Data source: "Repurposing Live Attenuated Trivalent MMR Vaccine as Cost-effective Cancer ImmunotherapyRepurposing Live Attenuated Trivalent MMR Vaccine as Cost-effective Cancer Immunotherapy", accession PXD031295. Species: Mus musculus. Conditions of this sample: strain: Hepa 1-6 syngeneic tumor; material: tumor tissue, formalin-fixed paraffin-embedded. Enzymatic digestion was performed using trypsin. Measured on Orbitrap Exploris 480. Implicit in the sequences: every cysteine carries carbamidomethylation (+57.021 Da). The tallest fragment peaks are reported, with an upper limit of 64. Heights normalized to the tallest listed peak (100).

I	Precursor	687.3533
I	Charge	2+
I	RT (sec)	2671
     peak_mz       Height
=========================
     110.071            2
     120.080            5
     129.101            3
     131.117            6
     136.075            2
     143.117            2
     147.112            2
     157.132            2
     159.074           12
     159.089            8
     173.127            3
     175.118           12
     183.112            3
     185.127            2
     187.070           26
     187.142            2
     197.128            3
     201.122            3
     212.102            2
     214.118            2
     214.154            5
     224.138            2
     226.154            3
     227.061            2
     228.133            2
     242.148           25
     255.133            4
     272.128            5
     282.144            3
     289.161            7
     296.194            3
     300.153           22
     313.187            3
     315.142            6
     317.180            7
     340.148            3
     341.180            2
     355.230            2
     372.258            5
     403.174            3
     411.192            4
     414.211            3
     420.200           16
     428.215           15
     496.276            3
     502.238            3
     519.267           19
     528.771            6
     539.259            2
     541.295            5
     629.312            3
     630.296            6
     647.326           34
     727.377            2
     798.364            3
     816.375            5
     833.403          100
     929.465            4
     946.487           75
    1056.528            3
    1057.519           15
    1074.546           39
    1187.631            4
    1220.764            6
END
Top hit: DALQLWQVMNR (99%)
PTMs: none
Mass error: -0.1 ppm
Backbone bonds with an ion: 9 of 10
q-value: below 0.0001
Neutral mass: 1372.692 Da
Order taken from the database: D1-A2
Fragment annotation: {"y1 +R": 175.12, "y2 +N": 289.16, "y3 +M": 420.20, "y4 +V": 519.27, "y5 +Q": 647.33, "y6 +W": 833.40, "y7 +L": 946.49, "y8 +Q": 1074.55, "y9 +L": 1187.63, "b2 +DA": 187.07, "b3 +L": 300.15, "b4 +Q": 428.22, "b5 +L": 541.30, "b6 +W": 727.38, "y3-NH3": 403.17, "y4-NH3": 502.24, "y5-NH3": 630.30, "y6-NH3": 816.38, "y7-NH3": 929.47, "y8-NH3": 1057.52, "b3-H2O": 282.14, "a2": 159.07, "internal-AL-CO": 157.13, "internal-AL": 185.13, "internal-LQ-CO": 214.15, "internal-QV": 228.13, "internal-LQ": 242.15, "internal-ALQ": 313.19, "internal-WQ": 315.14, "internal-LQL": 355.23, "internal-WQV": 414.21, "Imm-W": 159.09}